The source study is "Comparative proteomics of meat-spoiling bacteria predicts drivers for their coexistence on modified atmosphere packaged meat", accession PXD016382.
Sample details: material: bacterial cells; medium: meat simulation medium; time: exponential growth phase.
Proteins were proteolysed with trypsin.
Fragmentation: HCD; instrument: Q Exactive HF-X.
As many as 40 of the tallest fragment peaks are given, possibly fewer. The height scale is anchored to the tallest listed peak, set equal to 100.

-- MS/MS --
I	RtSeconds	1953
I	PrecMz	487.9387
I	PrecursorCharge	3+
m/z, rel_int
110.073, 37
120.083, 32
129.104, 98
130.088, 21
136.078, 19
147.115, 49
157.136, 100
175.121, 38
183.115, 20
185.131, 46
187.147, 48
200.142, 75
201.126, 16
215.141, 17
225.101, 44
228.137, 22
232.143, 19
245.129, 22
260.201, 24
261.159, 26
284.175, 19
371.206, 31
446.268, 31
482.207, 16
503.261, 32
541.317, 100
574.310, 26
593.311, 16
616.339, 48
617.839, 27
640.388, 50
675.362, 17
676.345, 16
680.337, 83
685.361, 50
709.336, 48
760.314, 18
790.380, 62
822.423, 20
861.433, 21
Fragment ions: 541.317: y5 | 129.104: y1-H2O | 200.142: a2 | 640.388: y6 | 147.115: y1 | 709.336: b6 | 110.073: Imm-H | 371.206: y3 | 617.839: y11++ | 228.137: b2 | 130.088: y1-NH3 | 822.423: b7 | 284.175: y2 | 482.207: SHQE internal
Peptide call: NLSHQEIVGLSHK
Est. probability: 99%
Other possibilities: nothing close
Elemental formula: C63H104N20O20
Precursor mass error: +14.1 ppm
Backbone bonds with an ion: 7 of 12
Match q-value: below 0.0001
Precursor neutral mass: 1460.794 Da
Order not shown by the fragments: N1-L2, S3-E6, G9-L10